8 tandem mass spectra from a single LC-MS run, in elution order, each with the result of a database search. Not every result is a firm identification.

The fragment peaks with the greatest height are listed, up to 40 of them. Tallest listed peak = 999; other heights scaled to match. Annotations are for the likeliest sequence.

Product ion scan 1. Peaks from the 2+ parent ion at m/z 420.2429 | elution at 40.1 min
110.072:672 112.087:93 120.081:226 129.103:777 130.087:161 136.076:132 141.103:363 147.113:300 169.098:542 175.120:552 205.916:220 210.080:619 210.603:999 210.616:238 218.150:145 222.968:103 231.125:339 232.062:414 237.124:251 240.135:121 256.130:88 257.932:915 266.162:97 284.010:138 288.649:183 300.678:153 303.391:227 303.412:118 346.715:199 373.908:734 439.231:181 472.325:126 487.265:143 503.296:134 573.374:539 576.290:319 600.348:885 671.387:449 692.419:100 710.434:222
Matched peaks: 175.120 [y1], 503.296 [y4], 600.348 [y5], 300.678 [y5++], 671.387 [y6], 169.098 [b2], 240.135 [b3], 141.103 [a2], 112.087 [imm. R-NH3]
Proposed peptide: APAPVQTR
Est. probability: 95%
PTMs: none | Chemical formula: C36H62N12O11 | Explained intensity: 25% | Cleavage: one end was not made by the enzyme | Residues the ladder does not order: A1-P2, V5-T7

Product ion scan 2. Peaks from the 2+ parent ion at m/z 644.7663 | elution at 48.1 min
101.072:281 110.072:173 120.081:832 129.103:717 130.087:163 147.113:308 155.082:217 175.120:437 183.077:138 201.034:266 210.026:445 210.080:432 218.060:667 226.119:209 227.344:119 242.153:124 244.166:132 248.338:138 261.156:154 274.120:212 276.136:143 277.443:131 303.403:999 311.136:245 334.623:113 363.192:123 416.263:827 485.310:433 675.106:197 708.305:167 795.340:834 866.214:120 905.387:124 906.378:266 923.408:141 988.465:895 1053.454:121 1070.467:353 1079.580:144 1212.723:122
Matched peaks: 147.113 [y1], 363.192 [y3], 708.305 [y6], 795.340 [y7], 923.408 [y8], 1070.467 [y9], 218.060 [b2], 129.103 [y1-H2O], 130.087 [y1-NH3], 905.387 [y8-H2O], 906.378 [y8-NH3], 1053.454 [y9-NH3], 101.072 [imm. Q], 120.081 [imm. F]
Proposed peptide: GC[Carbamidomethyl]FQSETDESK with an M+1 precursor
Est. probability: 99%
PTMs: carbamidomethylation on C2 | Chemical formula: C51H78N14O23S | Explained intensity: 40% | Residues the ladder does not order: G1-C2, E6-D8, E9-S10

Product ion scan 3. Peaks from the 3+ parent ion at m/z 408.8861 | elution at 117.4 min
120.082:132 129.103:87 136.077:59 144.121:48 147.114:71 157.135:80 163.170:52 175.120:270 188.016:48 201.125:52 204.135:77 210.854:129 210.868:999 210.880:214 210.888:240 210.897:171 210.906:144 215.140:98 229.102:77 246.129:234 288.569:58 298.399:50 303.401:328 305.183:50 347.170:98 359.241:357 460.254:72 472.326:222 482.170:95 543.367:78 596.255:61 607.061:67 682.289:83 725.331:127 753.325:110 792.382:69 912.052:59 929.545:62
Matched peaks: 175.120 [y1], 359.241 [y3], 472.326 [y4], 543.367 [y5], 482.170 [b4], 682.289 [b6], 753.325 [b7], 246.129 [a2], 725.331 [a7]
Proposed peptide: C[Carbamidomethyl]IADLSALALR and a sodium ion in place of a proton (+21.982 Da), position not fixed by the fragments
Est. probability: 90%

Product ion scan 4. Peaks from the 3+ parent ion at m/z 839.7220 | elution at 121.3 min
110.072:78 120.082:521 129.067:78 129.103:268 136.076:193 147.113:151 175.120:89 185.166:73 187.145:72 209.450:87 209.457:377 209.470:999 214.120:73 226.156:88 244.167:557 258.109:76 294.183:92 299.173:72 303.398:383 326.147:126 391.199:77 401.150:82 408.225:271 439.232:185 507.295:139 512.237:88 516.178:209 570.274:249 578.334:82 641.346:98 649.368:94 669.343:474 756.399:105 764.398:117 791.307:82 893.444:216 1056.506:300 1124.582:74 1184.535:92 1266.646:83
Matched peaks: 147.113 [y1], 294.183 [y2], 408.225 [y3], 507.295 [y4], 578.334 [y5], 649.368 [y6], 764.398 [y7], 893.444 [y8], 1056.506 [y9], 326.147 [b3], 439.232 [b4], 570.274 [b5], 669.343 [b6], 129.103 [y1-H2O], 391.199 [y3-NH3], 641.346 [a6], 214.120 [internal VN], 258.109 [internal DAA], 401.150 [internal PMGD], 516.178 [internal PMGDD], 110.072 [imm. H], 120.082 [imm. F], 136.076 [imm. Y]
Proposed peptide: STHIMVPMGDDFQYEDAAVNFK with an M+2 precursor
Est. probability: 99%
PTMs: none | Chemical formula: C111H163N27O36S2 | Explained intensity: 55% | Residues the ladder does not order: S1-H3, P7-Q13

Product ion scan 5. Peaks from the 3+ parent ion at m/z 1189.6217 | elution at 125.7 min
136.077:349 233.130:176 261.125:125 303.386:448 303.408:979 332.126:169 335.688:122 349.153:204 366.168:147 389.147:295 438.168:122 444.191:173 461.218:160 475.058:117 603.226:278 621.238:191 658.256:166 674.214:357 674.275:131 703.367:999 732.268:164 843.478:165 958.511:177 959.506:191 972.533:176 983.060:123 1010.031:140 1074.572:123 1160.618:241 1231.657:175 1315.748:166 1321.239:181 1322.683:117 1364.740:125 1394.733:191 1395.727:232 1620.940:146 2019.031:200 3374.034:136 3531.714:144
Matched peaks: 703.367 [y7], 972.533 [y10], 1160.618 [y12], 1231.657 [y13], 1394.733 [y14], 2019.031 [y20], 1010.031 [y20++], 1321.239 [y26++], 1364.740 [y27++], 349.153 [b3], 332.126 [b3-NH3], 389.147 [b4-NH3], 621.238 [b6-NH3], 136.077 [imm. Y], 1395.727 [y14 13C]
Proposed peptide: QGYGMTEASPVVLLTPEGNKVYASTGVLPASTEAK with an M+1 precursor
Est. probability: 90%
PTMs: none | Chemical formula: C157H253N39O53S | Explained intensity: 43% | Residues the ladder does not order: Q1-Y3, G4-A8, P10-T15, P16-V21, S24-T25, G26-L28, P29-K35

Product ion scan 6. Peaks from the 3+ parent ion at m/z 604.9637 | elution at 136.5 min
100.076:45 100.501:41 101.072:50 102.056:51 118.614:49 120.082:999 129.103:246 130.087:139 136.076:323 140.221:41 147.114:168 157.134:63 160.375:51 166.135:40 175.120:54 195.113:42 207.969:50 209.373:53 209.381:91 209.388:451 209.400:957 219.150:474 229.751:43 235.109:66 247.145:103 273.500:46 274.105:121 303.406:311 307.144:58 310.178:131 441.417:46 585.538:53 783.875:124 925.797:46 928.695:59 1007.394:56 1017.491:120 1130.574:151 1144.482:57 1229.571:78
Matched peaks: 147.114 [y1], 310.178 [y2], 1017.491 [y8], 1130.574 [y9], 783.875 [y13++], 247.145 [b2], 129.103 [y1-H2O], 130.087 [y1-NH3], 219.150 [a2], 235.109 [internal FS], 274.105 [internal SDA], 101.072 [imm. Q], 102.056 [imm. E], 120.082 [imm. F], 136.076 [imm. Y]
Proposed peptide: VFSDAYLSDLEQLYK with a sodium ion in place of a proton (+21.982 Da) (unlocalised)
Est. probability: 40%
Alternatives: other, 60%

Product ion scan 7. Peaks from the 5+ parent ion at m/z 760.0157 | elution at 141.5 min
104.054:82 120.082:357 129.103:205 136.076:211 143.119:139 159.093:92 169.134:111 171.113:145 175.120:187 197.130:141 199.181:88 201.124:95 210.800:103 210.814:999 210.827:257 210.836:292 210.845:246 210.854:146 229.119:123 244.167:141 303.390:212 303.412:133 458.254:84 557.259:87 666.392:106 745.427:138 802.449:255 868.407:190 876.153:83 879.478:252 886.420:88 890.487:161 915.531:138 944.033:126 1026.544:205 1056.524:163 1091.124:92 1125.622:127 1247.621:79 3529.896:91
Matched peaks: 175.120 [y1], 666.392 [y5], 890.487 [y7], 879.478 [y15++], 1091.124 [y19++], 171.113 [b2], 557.259 [b6], 886.420 [b9], 1056.524 [b11], 868.407 [b9-H2O], 143.119 [a2], 136.076 [imm. Y]
Proposed peptide: IGDVDGIESLGLLDDTPVVKLNTPLDTLSHYLSKR with an M+2 precursor
Est. probability: 90%
PTMs: none | Chemical formula: C168H277N43O56 | Explained intensity: 26% | Residues the ladder does not order: I1-G2, D3-G6, I7-S9, L10-G11, L12-T16, P17-K20, L21-L28, S29-H30, Y31-K34

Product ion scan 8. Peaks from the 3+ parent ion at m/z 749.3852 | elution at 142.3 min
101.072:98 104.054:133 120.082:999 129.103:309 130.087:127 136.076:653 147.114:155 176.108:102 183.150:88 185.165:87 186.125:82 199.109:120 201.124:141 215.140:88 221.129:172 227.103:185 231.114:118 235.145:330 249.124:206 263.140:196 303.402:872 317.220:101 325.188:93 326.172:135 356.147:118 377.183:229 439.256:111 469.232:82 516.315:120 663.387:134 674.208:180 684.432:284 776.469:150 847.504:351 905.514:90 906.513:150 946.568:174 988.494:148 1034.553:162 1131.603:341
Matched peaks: 147.114 [y1], 317.220 [y3], 516.315 [y5], 663.387 [y6], 776.469 [y7], 905.514 [y8], 1034.553 [y9], 1131.603 [y10], 263.140 [b2], 377.183 [b3], 129.103 [y1-H2O], 130.087 [y1-NH3], 186.125 [y2-H2O], 235.145 [a2], 199.109 [internal TP], 201.124 [internal VT], 221.129 [internal FT-CO], 227.103 [internal PE], 231.114 [internal FT-H2O], 249.124 [internal FT], 356.147 [internal PEE], 469.232 [internal PEEL], 101.072 [imm. Q], 104.054 [imm. M], 120.082 [imm. F], 136.076 [imm. Y], 906.513 [y8 13C]
Proposed peptide: VYNVTAMSFTPEELFAQLGK with an M+1 precursor
Est. probability: 99%
PTMs: none | Chemical formula: C103H157N23O31S | Explained intensity: 68% | Residues the ladder does not order: V1-Y2, V4-T10, A16-Q17, L18-G19

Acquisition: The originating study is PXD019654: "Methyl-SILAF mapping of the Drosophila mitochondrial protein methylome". Organism of origin: Drosophila melanogaster. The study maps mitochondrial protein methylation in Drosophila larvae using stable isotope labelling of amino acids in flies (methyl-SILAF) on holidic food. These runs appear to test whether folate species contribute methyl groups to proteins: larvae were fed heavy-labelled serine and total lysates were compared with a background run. Proteins were cut into peptides with trypsin. Fragmentation | HCD.